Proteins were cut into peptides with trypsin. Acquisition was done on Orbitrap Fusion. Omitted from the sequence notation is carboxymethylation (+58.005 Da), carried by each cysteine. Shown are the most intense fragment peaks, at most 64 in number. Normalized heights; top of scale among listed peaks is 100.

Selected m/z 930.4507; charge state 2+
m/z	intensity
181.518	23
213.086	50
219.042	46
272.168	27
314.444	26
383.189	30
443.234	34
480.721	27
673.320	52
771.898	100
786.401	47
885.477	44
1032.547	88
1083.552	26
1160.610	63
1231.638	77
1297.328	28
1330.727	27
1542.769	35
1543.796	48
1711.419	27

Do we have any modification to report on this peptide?
No.

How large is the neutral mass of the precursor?
1858.887 Da, i.e. (m/z − 1.00728) × 2.

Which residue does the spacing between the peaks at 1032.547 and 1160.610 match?
Observed difference: 128.063. Matching residue: glutamine (Q). Residue mass: 128.059.

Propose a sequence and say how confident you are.
CGVPDVAQFVLTEGNPR, 0.99

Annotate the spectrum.
m/z 272.17: y2
m/z 443.23: y4
m/z 673.32: y6
m/z 786.40: y7
m/z 885.48: y8
m/z 1032.55: y9
m/z 1160.61: y10
m/z 1231.64: y11
m/z 1330.73: y12
m/z 1542.77: y14
m/z 771.90: y14++
m/z 219.04: b2
m/z 213.09: internal-PD
m/z 383.19: internal-PDVA

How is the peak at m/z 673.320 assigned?
Identity of m/z 673.320: y6 - the last 6 residues (TEGNPR), charge 1+.

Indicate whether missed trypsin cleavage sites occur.
Zero missed sites.